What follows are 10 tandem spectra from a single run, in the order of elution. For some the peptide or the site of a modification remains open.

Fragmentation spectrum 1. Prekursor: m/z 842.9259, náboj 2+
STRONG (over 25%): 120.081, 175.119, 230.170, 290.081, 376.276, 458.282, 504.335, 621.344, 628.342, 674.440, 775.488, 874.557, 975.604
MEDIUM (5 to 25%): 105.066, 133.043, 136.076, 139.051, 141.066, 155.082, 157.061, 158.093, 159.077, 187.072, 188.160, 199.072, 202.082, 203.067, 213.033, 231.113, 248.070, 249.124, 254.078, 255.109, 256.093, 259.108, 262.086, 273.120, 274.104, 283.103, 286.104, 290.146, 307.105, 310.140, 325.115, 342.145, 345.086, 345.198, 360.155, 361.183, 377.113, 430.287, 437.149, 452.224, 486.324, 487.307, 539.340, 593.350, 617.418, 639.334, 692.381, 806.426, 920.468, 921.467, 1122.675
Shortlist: {"ADSC(cam)EFTVTGLQK(tmt)": "99%"}
Fragment matches:
- y1, 376.28
- y2, 504.34
- y3, 617.42
- y4, 674.44
- y5, 775.49
- y6, 874.56
- y7, 975.60
- y8, 1122.68
- b2, 187.07
- b3, 274.10
- y2-H2O, 486.32
- y2-NH3, 487.31
- b3-H2O, 256.09
- a2, 159.08
- int SC(cam)E, 377.11
- int C(cam)EF, 437.15
- imm F, 120.08
- imm C(cam), 133.04
- cleaved tag, 230.17

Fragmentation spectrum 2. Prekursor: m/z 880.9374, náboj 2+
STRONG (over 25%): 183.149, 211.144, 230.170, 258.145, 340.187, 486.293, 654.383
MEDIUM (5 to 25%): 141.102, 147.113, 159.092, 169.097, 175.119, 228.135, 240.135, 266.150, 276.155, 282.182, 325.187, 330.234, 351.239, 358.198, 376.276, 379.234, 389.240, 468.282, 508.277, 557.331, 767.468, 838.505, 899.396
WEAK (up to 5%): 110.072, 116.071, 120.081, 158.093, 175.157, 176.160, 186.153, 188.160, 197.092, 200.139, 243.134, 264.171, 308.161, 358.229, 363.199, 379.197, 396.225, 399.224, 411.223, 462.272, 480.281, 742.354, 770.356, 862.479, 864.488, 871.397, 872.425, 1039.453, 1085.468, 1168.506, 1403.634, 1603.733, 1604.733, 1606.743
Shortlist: {"(tmt)-QGD(-h2o)EEEWTIVSTR": "30%"}
Fragment matches:
- y1, 175.12
- y3, 363.20
- y4, 462.27
- y7, 862.48
- y12, 1403.63
- b1, 358.23
- b5, 770.36
- b6, 899.40
- b7, 1085.47
- y1-NH3, 158.09
- b8-H2O, 1168.51
- a1, 330.23
- a5, 742.35
- a6, 871.40
- precursor-NH3^2, 872.43
- imm W, 159.09
- cleaved tag, 230.17

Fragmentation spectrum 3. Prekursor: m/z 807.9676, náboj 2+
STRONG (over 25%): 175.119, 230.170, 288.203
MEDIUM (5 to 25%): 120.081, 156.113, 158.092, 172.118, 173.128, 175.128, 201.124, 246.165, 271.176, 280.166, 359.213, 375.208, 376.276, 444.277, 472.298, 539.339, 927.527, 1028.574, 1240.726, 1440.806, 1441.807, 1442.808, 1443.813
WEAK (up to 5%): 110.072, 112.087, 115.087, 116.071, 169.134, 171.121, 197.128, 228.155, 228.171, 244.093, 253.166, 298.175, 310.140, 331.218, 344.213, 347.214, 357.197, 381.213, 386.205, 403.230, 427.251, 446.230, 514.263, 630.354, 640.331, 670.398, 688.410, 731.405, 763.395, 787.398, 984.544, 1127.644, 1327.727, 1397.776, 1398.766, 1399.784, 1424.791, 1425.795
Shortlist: none found

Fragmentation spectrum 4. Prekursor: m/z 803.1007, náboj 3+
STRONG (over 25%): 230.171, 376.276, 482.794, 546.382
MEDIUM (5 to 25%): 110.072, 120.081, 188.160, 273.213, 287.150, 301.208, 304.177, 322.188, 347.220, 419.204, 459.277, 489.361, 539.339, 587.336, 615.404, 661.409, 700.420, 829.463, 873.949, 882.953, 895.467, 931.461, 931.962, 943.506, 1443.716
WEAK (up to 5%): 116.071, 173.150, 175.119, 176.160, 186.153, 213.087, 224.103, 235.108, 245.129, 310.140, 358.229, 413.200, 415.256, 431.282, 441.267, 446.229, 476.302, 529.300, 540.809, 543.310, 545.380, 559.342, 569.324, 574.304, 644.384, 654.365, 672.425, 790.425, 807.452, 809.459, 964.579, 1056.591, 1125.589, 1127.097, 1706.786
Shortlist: {"(tmt)-AGTQIENIEE(me)DFRDGLK(tmt)": "40%", "(tmt)-AGTQIENIE(me)EDFRDGLK(tmt)": "35%", "(tmt)-AGTQIENIEED(me)FRDGLK(tmt)": "15%"}
Fragment matches under the best match:
- y1, 376.28
- y2, 489.36
- y3, 546.38
- y4, 661.41
- y6, 964.58
- y6^2, 482.79
- b1, 301.21
- b2, 358.23
- b3, 459.28
- b4, 587.34
- b5, 700.42
- b6, 829.46
- b7, 943.51
- b8, 1056.59
- b11, 1443.72
- b13^2, 873.95
- b14^2, 931.46
- y4-NH3, 644.38
- b3-H2O, 441.27
- b4-H2O, 569.32
- a1, 273.21
- a3, 431.28
- a4, 559.34
- a5, 672.43
- int FR, 304.18
- int DFR, 419.20
- imm F, 120.08
- cleaved tag, 230.17
- b14^2+i, 931.96

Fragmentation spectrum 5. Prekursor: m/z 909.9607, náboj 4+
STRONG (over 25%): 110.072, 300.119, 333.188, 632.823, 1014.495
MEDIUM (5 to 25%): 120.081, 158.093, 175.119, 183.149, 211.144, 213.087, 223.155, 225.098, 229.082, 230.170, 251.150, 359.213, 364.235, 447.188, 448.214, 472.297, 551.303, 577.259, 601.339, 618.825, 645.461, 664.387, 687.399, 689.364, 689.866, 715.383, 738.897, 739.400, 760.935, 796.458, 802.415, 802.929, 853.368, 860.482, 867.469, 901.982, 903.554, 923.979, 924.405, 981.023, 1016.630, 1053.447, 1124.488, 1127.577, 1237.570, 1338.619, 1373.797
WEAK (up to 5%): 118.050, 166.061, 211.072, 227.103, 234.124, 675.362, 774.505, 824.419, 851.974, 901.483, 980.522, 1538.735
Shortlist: {"(tmt)-ELENSPDIHIVQAGNLHSLTIAEAFEEDTGR picked at isotope +2": "95%"}
Fragment matches:
- y1, 175.12
- y3, 333.19
- y4, 448.21
- y5, 577.26
- y7, 853.37
- y8, 924.41
- y9, 1053.45
- y10, 1124.49
- y11, 1237.57
- y12, 1338.62
- y14, 1538.74
- b1, 359.21
- b2, 472.30
- b3, 601.34
- b4, 715.38
- b5, 802.42
- b7, 1014.50
- b8, 1127.58
- b9^2, 632.82
- b10^2, 689.36
- b11^2, 738.90
- b12^2, 802.93
- b15^2, 923.98
- b16^2, 980.52
- y1-NH3, 158.09
- int PD, 213.09
- int IH-CO, 223.16
- int HS, 225.10
- int IH, 251.15
- int SPD, 300.12
- int IHI, 364.24
- imm H, 110.07
- imm F, 120.08
- cleaved tag, 230.17
- b10^2+i, 689.87
- b11^2+i, 739.40
- b16^2+i, 981.02

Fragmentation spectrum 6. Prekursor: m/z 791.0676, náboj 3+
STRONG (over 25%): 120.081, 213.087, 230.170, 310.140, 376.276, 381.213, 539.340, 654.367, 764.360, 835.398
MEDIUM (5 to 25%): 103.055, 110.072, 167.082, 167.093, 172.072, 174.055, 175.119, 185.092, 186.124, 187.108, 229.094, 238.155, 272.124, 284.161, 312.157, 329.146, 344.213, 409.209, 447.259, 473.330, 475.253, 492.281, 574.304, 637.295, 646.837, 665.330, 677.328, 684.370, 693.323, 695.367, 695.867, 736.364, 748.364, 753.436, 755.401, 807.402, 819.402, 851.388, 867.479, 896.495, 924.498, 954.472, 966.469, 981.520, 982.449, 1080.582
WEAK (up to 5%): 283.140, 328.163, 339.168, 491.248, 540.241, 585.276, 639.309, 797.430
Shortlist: {"(tmt)-NMW(diox)AAFPPDVGGNVDYK(tmt)": "90%"}
Fragment matches:
- y1, 376.28
- y2, 539.34
- y3, 654.37
- y4, 753.44
- y5, 867.48
- y6, 924.50
- y7, 981.52
- y8, 1080.58
- y10^2, 646.84
- y11^2, 695.37
- b1, 344.21
- b2, 475.25
- b3, 693.32
- b4, 764.36
- b5, 835.40
- a2, 447.26
- a3, 665.33
- a4, 736.36
- a5, 807.40
- int GN, 172.07
- int PD-CO, 185.09
- int PD, 213.09
- int GGN, 229.09
- int DVG, 272.12
- int PPD, 310.14
- int PDV, 312.16
- int VGGN, 328.16
- int NVD, 329.15
- int PPDV, 409.21
- int PDVGGN, 540.24
- imm F, 120.08
- cleaved tag, 230.17
- y11^2+i, 695.87

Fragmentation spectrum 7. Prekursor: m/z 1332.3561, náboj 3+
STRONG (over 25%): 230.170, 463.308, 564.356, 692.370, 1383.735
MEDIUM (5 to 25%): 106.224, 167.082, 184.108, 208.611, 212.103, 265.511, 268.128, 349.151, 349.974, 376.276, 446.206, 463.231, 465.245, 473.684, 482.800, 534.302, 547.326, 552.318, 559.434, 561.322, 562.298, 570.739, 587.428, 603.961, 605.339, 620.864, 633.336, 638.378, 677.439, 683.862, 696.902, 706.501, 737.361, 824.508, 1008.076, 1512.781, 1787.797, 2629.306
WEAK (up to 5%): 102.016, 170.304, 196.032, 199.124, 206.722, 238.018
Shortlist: {"(tmt)-K(tmt)FGNSEFDPP(ox)GPNVATTTVSDDVSMTFITSK(tmt) picked at isotope +2": "45%", "(tmt)-K(tmt)FGNSEFDPPGPNVATTTVSDDVSM(ox)TFITSK(tmt) picked at isotope +2": "35%"}
Fragment matches under the best match:
- y1, 376.28
- y2, 463.31
- y3, 564.36
- y4, 677.44
- y5, 824.51
- b1, 587.43
- b6^2, 561.32
- b8, 1383.74
- b8^2, 692.37
- y3-NH3, 547.33
- b6-H2O^2, 552.32
- b8-NH3^2, 683.86
- a1, 559.43
- a2, 706.50
- int PN-CO, 184.11
- int PN, 212.10
- int PP(ox)G, 268.13
- cleaved tag, 230.17

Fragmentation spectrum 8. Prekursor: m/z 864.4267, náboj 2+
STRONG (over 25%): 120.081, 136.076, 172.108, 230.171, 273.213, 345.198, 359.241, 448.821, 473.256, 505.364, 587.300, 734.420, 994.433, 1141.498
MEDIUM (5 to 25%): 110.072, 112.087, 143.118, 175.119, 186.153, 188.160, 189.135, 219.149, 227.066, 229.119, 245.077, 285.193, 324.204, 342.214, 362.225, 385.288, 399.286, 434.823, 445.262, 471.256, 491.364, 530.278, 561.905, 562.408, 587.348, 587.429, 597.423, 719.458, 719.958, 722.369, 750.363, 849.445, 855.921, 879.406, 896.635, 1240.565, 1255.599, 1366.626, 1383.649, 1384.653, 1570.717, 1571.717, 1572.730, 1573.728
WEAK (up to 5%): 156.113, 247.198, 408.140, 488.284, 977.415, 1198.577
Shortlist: {"(tmt)-DQGGYEDFVEGLR(me)": "90%"}
Fragment matches:
- y1, 189.14
- y3, 359.24
- y4, 488.28
- y5, 587.35
- y6, 734.42
- y7, 849.45
- y10, 1198.58
- y11, 1255.60
- y12, 1383.65
- b1, 345.20
- b2, 473.26
- b3, 530.28
- b4, 587.30
- b5, 750.36
- b6, 879.41
- b7, 994.43
- b8, 1141.50
- b9, 1240.57
- y1-NH3, 172.11
- y2-NH3, 285.19
- y3-NH3, 342.21
- y4-NH3, 471.26
- y12-NH3, 1366.63
- b7-NH3, 977.42
- a2, 445.26
- a5, 722.37
- precursor-NH3^2, 855.92
- int ED-H2O, 227.07
- int VE, 229.12
- int ED, 245.08
- int YED, 408.14
- imm F, 120.08
- imm Y, 136.08
- cleaved tag, 230.17
- y12+i, 1384.65

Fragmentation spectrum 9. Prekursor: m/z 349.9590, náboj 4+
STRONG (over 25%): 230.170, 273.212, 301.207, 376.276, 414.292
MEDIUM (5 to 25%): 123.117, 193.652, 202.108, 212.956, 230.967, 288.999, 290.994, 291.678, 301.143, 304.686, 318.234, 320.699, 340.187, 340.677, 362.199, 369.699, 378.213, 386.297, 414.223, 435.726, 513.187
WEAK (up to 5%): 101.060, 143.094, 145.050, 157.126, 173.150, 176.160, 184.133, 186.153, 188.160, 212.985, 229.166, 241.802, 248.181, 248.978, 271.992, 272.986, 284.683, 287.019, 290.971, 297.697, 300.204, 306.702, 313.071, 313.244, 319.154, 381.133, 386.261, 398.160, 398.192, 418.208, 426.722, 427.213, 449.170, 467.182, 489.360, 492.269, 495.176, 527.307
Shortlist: {"(tmt)-AILDDLLK(tmt) + a calcium ion in place of two protons (+37.947 Da) (site open)": "90%"}
Fragment matches:
- y1, 376.28
- y2, 489.36
- y4^2, 378.21
- y5^2, 435.73
- y6^2, 492.27
- b1, 301.21
- b2, 414.29
- y4-NH3^2, 369.70
- y5-H2O^2, 426.72
- y5-NH3^2, 427.21
- a1, 273.21
- a2, 386.30
- int ILDD(ca), 495.18
- cleaved tag, 230.17

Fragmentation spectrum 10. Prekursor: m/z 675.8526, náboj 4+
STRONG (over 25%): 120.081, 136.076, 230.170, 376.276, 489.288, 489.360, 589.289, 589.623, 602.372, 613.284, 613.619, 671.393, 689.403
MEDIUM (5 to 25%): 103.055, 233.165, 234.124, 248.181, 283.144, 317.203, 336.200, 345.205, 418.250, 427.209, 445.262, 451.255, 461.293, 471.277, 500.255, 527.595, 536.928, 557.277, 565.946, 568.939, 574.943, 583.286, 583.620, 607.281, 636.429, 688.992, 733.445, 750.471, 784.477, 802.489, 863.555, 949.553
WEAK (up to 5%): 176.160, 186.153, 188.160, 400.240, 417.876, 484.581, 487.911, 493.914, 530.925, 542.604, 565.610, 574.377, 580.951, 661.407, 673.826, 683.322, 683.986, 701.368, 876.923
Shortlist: {"(tmt)-STAISLFYELSENDLNFIK(tmt) with a calcium ion in place of two protons (+37.947 Da); the site is not settled": "90%"}
Fragment matches:
- y1, 376.28
- y2, 489.36
- y3, 636.43
- y4, 750.47
- y5, 863.56
- y9^2, 673.83
- b1, 317.20
- b2, 418.25
- b3, 489.29
- b4, 602.37
- b5, 689.40
- b6, 802.49
- b7, 949.55
- y4-NH3, 733.45
- b2-H2O, 400.24
- b3-H2O, 471.28
- b5-H2O, 671.39
- b6-H2O, 784.48
- a3, 461.29
- a4, 574.38
- a5, 661.41
- imm F, 120.08
- imm Y, 136.08
- cleaved tag, 230.17

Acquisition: Sample: Mus musculus. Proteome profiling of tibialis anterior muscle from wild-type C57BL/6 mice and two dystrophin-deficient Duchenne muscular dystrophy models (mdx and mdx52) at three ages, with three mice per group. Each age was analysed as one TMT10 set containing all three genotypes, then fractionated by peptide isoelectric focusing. Experimental condition: strain: C57BL/6 background; material: tibialis anterior muscle; health: mixed: healthy and Duchenne muscular dystrophy models; time: 80 weeks of age; multiplexed genotypes: wild type, mdx, mdx52 (3 mice each); fraction: IEF fraction 32. Proteolytic enzyme: trypsin. Peptides were fragmented with HCD and the spectra were recorded on Q Exactive.